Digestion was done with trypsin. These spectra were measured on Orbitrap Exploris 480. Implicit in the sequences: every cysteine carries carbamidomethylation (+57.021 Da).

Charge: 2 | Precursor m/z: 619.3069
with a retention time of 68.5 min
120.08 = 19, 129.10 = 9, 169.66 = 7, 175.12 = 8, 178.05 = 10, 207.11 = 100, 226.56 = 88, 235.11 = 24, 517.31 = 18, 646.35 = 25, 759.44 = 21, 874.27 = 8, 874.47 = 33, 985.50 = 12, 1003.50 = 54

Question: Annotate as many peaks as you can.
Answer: 120.08 is immonium F; 175.12 is y1; 207.11 is a2; 235.11 is b2; 517.31 is y4; 646.35 is y5; 759.44 is y6; 874.47 is y7; 985.50 is y8-H2O; 1003.50 is y8

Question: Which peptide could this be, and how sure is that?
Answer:
#1 SFEDLEQLTR (confident)

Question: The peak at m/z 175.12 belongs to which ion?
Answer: What appears at m/z 175.12 is y1, namely the last residue (R), charge 1+.

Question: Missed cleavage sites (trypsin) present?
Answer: No, none.

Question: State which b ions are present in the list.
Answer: b2.

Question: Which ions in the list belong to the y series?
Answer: y1, y4, y5, y6, y7 and y8.